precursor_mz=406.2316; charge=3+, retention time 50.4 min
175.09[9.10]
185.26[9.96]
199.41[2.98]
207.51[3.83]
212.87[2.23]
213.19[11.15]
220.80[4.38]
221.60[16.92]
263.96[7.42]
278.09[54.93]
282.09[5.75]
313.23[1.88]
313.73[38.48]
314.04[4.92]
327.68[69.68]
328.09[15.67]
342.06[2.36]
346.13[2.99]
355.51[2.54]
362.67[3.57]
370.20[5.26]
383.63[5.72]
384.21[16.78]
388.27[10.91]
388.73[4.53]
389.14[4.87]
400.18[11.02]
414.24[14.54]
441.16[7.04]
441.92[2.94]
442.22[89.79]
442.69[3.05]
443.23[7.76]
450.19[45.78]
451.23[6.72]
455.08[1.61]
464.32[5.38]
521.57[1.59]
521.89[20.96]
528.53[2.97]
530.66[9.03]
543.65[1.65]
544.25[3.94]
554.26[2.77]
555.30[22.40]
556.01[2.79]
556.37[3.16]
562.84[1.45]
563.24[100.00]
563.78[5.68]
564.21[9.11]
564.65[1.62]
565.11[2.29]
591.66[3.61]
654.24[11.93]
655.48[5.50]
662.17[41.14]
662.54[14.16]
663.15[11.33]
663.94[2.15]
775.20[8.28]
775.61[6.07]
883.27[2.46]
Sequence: (tmtpro)-HLVLC(cam)DR (prob. 99%)
Molecular formula: C46[13C]7H90N14[15N]2O14S
Intensity explained: 69%
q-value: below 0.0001
Protein: TolB protein (KY5_0227c, A0A291Q171)
Taxon: Streptomyces formicae
Order not shown by the fragments: none
Fragment matches:
* 563.24 = y4
* 442.22 = b1
* 327.68 = b3++
* 278.09 = b2++
* 450.19 = y3
* 662.17 = y5
* 555.30 = b2
* 521.89 = b6++
* 221.60 = b1++
* 384.21 = b4++
* 414.24 = a1
* 654.24 = b3
* 400.18 = prec-H2O+++
* 388.27 = y6++
* 175.09 = y1
* 775.20 = y6
* 451.23 = y3 isotope
* 282.09 = y4++
* 464.32 = b5++

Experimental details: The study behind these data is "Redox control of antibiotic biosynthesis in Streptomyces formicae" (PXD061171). Sample source (organism): Streptomyces formicae. Experimental condition: material: whole-cell biomass; medium: SFM agar; time: 5 days growth. Proteins were digested with trypsin. Instrument: Orbitrap Eclipse (fragmentation by CID). Low-resolution MS/MS; allow 0.5 m/z on fragment masses.